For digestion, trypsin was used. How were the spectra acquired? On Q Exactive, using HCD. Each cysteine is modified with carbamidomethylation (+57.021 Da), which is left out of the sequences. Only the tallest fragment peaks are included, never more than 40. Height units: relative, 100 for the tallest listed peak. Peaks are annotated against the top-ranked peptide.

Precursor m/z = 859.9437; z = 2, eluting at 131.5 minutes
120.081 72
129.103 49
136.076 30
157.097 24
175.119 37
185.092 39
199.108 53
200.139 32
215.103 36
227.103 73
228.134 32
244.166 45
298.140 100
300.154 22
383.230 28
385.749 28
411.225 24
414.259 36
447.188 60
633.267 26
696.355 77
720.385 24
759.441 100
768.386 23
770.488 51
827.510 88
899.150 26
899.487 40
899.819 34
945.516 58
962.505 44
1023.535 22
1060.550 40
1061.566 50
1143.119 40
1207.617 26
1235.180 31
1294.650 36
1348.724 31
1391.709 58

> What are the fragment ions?
* 244.166 = y2+ +PK
* 759.441 = y7+
* 945.516 = y8+ +W
* 1060.550 = y9+ +D
* 1207.617 = y10+ +F
* 1294.650 = y11+ +S
* 1391.709 = y12+ +P
* 696.355 = y12++
* 215.103 = b2+ +VD
* 129.103 = y1-H2O+
* 447.188 = PSFD internal
* 633.267 = PSFDW internal
* 120.081 = immonium F

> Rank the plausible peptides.
VDIPSFDWPVATFPK
Est. probability: 99%
Competing matches: none close

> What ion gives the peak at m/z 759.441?
At m/z 759.441: y7+, corresponding to the last 7 residues (PVATFPK), charge 1+.

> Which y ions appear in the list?
y2, y7, y8, y9, y10, y11 and y12.